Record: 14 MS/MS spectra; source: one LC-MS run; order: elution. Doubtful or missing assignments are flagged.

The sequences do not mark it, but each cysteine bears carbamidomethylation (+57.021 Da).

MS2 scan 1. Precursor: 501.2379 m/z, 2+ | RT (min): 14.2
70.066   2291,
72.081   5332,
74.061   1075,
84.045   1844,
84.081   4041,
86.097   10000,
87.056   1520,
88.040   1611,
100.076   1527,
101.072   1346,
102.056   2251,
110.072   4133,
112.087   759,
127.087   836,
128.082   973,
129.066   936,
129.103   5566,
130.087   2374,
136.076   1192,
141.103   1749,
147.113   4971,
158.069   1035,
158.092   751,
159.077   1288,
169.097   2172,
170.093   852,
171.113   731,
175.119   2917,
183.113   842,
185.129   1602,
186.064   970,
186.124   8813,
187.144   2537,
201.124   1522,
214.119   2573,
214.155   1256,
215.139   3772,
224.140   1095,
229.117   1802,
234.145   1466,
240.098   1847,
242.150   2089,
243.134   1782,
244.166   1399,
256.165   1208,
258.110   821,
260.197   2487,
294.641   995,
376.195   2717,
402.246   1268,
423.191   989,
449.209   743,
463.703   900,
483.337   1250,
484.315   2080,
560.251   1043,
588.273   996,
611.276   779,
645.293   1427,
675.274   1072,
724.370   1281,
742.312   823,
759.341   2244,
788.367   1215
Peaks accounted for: 175.119 = y1 +R, 376.195 = y4 +GSG, 588.273 = y6 +PD, 294.641 = y6^2+, 645.293 = y7 +G, 759.341 = y8 +N, 243.134 = b2 +IE, 158.092 = y1-NH3, 742.312 = y8-NH3, 215.139 = a2, 70.066 = imm(P), 84.045 = imm(E-H2O), 86.097 = imm(L/I), 87.056 = imm(N), 88.040 = imm(D), 102.056 = imm(E), 112.087 = imm(R-NH3)
Best candidate: IENGPDGSGR (good)
Intensity explained: 30%
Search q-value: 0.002
From protein: Kettin homolog (ketn-1, V6CLP5)
Observed mass: 1000.461 Da

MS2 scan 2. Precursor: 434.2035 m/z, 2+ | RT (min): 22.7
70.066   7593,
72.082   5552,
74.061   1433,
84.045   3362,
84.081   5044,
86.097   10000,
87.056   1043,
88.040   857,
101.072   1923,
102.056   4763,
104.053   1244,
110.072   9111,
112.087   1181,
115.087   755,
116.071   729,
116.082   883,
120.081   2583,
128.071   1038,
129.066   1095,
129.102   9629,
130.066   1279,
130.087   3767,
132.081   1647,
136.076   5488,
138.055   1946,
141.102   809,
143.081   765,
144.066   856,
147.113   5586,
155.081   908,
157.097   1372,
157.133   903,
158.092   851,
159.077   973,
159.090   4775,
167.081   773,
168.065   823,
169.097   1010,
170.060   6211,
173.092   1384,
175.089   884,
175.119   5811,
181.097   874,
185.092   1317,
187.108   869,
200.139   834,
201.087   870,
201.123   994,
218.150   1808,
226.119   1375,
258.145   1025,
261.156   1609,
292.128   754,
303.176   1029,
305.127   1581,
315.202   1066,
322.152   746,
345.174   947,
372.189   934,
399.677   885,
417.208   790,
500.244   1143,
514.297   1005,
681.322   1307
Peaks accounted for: none made
Best candidate: none found
Observed mass: 866.392 Da

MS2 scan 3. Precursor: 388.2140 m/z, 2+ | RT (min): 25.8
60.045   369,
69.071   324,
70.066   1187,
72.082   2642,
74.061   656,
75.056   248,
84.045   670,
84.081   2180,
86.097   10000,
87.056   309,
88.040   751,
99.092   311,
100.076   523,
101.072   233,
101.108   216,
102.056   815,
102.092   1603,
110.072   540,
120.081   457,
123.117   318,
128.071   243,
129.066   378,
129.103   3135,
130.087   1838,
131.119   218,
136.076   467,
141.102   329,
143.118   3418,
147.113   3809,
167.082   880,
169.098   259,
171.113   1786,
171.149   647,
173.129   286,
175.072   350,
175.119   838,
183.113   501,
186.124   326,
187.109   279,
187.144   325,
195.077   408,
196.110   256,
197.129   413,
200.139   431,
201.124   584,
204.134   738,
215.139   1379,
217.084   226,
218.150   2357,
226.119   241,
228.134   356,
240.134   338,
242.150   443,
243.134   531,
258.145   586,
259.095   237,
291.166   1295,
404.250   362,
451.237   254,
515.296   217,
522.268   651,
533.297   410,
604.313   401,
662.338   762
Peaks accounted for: 147.113 = y1 +K, 204.134 = y2 +G, 291.166 = y3 +S, 404.250 = y4 +L, 533.297 = y5 +E, 662.338 = y6 +E, 243.134 = b2 +IE, 129.103 = y1-H2O, 130.087 = y1-NH3, 186.124 = y2-H2O, 187.109 = y2-NH3, 258.145 = y5-H2O^2+, 215.139 = a2, 60.045 = imm(S), 84.045 = imm(E-H2O), 84.081 = imm(K-NH3), 86.097 = imm(L/I), 101.108 = imm(K), 102.056 = imm(E)
Best candidate: IEELSGK (good)
Intensity explained: 51%
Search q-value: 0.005
From protein: DNA ligase 1 (lig-1, Q27474)
Observed mass: 774.413 Da

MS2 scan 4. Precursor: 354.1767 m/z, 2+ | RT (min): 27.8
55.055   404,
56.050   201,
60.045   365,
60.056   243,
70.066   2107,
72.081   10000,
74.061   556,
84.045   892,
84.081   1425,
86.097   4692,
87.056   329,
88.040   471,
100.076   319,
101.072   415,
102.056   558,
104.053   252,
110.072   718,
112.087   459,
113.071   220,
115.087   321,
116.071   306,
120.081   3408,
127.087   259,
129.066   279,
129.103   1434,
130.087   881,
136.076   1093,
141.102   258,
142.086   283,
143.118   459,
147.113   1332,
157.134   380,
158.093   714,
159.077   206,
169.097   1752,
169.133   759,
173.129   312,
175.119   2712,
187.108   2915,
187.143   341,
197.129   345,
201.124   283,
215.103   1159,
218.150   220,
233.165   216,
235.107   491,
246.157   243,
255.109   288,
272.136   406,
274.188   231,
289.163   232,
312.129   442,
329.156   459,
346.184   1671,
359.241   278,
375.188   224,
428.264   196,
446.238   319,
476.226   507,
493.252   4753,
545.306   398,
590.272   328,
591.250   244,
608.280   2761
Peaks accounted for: none made
Best candidate: unassigned
Observed mass: 706.339 Da

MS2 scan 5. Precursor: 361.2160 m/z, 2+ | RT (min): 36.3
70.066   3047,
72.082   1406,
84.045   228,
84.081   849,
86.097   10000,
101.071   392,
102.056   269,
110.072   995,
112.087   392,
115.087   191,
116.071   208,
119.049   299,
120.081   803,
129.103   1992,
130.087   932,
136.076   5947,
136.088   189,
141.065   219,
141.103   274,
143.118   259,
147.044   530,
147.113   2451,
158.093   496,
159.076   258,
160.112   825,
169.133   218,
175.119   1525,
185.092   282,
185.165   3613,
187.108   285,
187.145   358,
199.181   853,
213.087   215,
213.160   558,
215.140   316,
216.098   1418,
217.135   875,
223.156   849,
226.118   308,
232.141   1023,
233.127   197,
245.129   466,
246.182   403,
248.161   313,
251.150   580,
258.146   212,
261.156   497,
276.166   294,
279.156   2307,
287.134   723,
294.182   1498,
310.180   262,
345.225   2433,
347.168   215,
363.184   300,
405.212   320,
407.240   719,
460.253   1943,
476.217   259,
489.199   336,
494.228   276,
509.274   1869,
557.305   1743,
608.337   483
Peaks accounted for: none made
Best candidate: no confident match
Observed mass: 720.417 Da

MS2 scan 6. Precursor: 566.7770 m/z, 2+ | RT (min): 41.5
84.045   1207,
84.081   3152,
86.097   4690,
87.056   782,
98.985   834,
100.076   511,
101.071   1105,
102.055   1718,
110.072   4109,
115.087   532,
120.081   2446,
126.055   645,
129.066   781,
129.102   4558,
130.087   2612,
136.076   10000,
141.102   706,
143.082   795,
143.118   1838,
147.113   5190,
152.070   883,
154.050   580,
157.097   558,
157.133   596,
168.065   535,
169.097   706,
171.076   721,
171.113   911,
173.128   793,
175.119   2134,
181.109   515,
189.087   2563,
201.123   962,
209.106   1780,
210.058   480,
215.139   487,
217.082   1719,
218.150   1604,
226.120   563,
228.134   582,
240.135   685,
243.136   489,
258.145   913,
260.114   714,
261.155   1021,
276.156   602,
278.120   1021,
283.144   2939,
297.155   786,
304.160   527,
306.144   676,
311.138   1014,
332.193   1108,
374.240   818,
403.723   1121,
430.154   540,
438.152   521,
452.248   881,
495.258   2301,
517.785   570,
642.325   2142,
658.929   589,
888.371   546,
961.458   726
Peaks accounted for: none made
Best candidate: none found
Observed mass: 1131.539 Da

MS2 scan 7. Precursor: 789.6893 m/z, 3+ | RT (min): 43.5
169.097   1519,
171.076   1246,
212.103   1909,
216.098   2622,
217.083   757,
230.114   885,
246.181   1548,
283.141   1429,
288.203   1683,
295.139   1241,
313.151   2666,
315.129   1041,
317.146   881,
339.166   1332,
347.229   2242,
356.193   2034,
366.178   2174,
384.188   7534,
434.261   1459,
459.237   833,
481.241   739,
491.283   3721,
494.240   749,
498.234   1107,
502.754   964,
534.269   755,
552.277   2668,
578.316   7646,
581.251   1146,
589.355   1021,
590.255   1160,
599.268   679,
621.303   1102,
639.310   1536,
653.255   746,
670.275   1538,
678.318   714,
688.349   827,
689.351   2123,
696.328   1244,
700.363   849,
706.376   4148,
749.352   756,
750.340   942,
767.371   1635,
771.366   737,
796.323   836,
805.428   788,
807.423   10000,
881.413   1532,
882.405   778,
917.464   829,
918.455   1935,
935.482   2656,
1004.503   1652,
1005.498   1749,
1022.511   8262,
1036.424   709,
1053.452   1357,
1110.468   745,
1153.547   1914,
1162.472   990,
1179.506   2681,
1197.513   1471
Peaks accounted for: none made
Best candidate: no peptide assigned
Observed mass: 2366.046 Da

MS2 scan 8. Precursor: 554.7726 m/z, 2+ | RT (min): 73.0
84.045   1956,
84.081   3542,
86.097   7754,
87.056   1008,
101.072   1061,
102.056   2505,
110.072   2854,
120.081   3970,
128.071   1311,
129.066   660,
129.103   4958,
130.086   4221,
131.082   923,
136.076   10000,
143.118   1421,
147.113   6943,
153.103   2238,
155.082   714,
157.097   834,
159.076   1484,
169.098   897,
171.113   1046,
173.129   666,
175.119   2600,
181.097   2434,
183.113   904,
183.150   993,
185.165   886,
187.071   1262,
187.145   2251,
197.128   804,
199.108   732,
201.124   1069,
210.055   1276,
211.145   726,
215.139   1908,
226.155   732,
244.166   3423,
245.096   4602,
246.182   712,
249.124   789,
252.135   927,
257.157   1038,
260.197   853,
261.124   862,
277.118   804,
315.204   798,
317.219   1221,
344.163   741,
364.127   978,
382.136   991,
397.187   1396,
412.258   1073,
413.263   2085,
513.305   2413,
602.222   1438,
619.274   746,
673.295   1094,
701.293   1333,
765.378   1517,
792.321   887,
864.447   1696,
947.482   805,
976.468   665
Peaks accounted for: none made
Best candidate: no confident match
Observed mass: 1107.531 Da

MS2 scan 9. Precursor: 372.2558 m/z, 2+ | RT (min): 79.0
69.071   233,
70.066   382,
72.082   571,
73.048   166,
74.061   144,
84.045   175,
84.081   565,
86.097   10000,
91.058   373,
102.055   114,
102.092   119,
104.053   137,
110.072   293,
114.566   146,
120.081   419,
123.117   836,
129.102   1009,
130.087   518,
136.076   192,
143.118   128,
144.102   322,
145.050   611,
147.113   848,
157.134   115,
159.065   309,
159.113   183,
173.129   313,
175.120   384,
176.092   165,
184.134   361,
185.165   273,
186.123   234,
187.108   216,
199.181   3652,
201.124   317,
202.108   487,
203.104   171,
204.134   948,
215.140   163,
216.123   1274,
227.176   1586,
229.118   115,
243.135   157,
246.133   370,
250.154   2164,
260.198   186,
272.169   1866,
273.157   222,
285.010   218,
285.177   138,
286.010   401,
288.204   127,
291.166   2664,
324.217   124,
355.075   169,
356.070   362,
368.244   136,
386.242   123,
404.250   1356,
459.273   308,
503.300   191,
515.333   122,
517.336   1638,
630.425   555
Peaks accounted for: 147.113 = y1 +K, 204.134 = y2 +G, 291.166 = y3 +S, 404.250 = y4 +L, 517.336 = y5 +I, 630.425 = y6 +L, 227.176 = b2 +IL, 129.102 = y1-H2O, 130.087 = y1-NH3, 186.123 = y2-H2O, 187.108 = y2-NH3, 273.157 = y3-H2O, 386.242 = y4-H2O, 199.181 = a2, 173.129 = internal LS-CO, 201.124 = internal LS, 84.081 = imm(K-NH3), 86.097 = imm(L/I)
Best candidate: ILILSGK (good)
Intensity explained: 62%
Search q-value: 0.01
From protein: Cytosolic Fe-S cluster assembly factor NUBP1 homolog (nubp-1, Q93459)
Observed mass: 742.497 Da

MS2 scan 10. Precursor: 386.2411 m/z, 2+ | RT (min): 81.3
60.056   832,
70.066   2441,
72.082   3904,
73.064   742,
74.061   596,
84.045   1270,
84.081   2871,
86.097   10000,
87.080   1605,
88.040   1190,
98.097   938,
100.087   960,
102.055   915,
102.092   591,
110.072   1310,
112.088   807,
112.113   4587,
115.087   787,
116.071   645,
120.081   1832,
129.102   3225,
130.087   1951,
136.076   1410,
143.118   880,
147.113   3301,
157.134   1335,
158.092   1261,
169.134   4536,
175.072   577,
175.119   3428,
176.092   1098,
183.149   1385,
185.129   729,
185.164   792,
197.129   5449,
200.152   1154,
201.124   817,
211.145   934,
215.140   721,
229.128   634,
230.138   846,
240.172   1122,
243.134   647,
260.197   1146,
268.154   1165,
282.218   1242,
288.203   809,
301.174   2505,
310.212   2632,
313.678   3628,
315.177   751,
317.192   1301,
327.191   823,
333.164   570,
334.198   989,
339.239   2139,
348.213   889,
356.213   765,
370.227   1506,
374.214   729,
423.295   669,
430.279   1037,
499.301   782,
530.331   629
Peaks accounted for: 175.119 = y1 +R, 317.192 = y3 +AA, 430.279 = y4 +I, 158.092 = y1-NH3, 229.128 = y2-NH3, 185.164 = a2, 72.082 = imm(V), 84.045 = imm(E-H2O), 86.097 = imm(L/I), 102.055 = imm(E), 112.088 = imm(R-NH3)
Best candidate: VLEIAAR (speculative)
Observed mass: 770.468 Da

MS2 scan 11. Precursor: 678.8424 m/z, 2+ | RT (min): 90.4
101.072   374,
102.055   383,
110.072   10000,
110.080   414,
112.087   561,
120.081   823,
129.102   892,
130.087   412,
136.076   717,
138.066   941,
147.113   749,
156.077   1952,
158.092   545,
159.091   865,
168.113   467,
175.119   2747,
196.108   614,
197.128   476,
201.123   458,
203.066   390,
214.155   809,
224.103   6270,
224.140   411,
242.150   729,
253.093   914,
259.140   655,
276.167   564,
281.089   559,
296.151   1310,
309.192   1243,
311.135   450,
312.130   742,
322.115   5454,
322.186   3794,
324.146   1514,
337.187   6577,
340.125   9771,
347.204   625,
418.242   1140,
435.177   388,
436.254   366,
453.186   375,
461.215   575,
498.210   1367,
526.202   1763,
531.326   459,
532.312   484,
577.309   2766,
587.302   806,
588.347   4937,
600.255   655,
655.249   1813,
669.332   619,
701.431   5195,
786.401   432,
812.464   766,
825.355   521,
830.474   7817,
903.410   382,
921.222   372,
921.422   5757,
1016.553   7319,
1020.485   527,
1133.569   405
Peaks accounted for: none made
Best candidate: no peptide assigned
Observed mass: 1355.670 Da

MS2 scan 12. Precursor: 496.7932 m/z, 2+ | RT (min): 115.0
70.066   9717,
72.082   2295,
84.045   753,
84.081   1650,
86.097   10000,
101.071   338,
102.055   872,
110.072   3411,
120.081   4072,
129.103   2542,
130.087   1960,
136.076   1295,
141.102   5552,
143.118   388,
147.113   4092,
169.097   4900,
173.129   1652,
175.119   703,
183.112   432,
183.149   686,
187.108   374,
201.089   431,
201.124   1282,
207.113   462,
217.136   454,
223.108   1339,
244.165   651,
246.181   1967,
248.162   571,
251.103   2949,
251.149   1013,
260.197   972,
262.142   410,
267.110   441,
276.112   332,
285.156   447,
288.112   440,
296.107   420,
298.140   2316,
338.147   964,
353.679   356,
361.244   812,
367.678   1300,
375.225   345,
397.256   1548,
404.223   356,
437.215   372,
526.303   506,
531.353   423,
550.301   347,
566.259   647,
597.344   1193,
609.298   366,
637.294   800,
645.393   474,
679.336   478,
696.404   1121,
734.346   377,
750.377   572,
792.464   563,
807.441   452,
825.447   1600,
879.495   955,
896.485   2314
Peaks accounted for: 147.113 = y1 +K, 248.162 = y2 +T, 361.244 = y3 +L, 531.353 = y5 +GL, 645.393 = y6 +N, 792.464 = y7 +F, 879.495 = y8 +S, 201.124 = b2 +IS, 129.103 = y1-H2O, 130.087 = y1-NH3, 183.112 = b2-H2O, 173.129 = a2, 285.156 = internal NGL, 84.081 = imm(K-NH3), 86.097 = imm(L/I), 120.081 = imm(F)
Best candidate: ISFNGLLTK (good)
Intensity explained: 34%
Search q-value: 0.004
From protein: Peroxisomal biogenesis factor 3 (prx-3, Q18028)
Observed mass: 991.572 Da

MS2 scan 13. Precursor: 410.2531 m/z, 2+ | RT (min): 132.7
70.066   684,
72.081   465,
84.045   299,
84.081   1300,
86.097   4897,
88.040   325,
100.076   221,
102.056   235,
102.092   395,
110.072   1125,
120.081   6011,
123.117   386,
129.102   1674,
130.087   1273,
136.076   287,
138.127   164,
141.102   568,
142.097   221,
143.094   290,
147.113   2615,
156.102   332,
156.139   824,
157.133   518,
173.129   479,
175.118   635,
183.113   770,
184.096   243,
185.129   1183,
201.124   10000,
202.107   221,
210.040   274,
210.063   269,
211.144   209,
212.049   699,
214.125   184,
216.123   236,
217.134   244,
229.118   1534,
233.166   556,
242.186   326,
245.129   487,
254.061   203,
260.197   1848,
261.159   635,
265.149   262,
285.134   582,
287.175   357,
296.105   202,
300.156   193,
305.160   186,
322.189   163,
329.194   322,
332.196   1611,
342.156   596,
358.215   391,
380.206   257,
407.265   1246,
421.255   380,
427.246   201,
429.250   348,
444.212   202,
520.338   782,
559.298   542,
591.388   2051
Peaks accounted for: 147.113 = y1 +K, 260.197 = y2 +L, 407.265 = y3 +F, 591.388 = y5 +AL, 229.118 = b2 +DL, 300.156 = b3 +A, 129.102 = y1-H2O, 130.087 = y1-NH3, 242.186 = y2-H2O, 88.040 = a1, 201.124 = a2, 157.133 = internal LA-CO, 185.129 = internal LA, 233.166 = internal LF-CO, 261.159 = internal LF, 332.196 = internal ALF, 84.081 = imm(K-NH3), 86.097 = imm(L/I), 120.081 = imm(F)
Best candidate: DLALFLK (fair)
Observed mass: 818.492 Da

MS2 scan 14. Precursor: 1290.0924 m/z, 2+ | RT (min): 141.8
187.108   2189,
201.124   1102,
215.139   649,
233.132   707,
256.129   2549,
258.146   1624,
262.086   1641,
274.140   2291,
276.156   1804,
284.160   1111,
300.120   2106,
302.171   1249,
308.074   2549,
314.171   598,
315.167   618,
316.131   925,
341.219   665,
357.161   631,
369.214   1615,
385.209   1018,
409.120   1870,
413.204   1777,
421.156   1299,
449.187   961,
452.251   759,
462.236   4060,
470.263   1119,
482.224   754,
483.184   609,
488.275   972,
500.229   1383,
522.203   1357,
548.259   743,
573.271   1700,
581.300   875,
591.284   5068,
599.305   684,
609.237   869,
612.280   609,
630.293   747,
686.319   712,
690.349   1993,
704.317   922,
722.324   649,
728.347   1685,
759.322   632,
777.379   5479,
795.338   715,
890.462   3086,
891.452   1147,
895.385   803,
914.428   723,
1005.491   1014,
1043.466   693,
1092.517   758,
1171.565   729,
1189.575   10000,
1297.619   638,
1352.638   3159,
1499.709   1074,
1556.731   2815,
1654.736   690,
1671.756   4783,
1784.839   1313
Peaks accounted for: none made
Best candidate: no confident match
Observed mass: 2578.170 Da

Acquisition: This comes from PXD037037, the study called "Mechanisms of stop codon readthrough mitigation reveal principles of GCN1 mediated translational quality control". Species in the dataset: Caenorhabditis elegans and Homo sapiens. Proteolysis was carried out with trypsin. The instrument was Q Exactive HF, and the fragmentation method was HCD.